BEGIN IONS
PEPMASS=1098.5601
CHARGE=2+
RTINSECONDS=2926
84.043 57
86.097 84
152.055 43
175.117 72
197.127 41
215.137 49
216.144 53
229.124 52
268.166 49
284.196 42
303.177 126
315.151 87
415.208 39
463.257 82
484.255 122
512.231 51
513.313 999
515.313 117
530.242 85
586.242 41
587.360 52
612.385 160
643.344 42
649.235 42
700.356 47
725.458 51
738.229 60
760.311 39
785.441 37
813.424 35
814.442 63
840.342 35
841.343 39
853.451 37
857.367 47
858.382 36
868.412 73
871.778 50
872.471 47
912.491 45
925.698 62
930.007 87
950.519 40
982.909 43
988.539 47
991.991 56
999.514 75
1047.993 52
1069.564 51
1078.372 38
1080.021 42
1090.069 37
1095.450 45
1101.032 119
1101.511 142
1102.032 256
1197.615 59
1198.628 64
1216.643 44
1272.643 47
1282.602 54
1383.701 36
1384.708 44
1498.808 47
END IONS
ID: ITAEDLGLWNDDQIVPLQR (prob. 0.99)
Mods: none | Share of listed intensity explained: 47% | Bond coverage: 10 of 18 | Taxon: Pseudomonas putida | Residues the ladder does not order: I1-T2, A3-D5, L6-G7, N10-Q13, P16-L17
Ions assigned: y4 (513.313), y5 (612.385), y2 (303.177), b5 (530.242), imm(L/I) (86.097), b9 (999.514), y1 (175.117), y10+i (1198.628), y10 (1197.615), imm(E-H2O) (84.043), y6 (725.458), b5-H2O (512.231), b3-H2O (268.166), b2 (215.137), b7 (700.356), y11+i (1384.708), int LGL (284.196), b2-H2O (197.127), precursor-NH3^2 (1090.069), a8 (785.441), y11 (1383.701), b8 (813.424)

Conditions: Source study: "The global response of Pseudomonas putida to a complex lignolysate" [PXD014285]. The sample originates from Pseudomonas putida KT2440. Pseudomonas putida KT2440 was grown on a lignin-derived liquor from sorghum biomass (BCD liquor) and on a model aromatic compound to compare global protein responses. Proteomics of cell pellets was compared across culture conditions and growth times. Recorded for this sample: strain: KT2440; material: cell pellet; time: 10 hours. Protease for the digest: trypsin. Spectra were acquired on 6550 iFunnel Q-TOF LC/MS.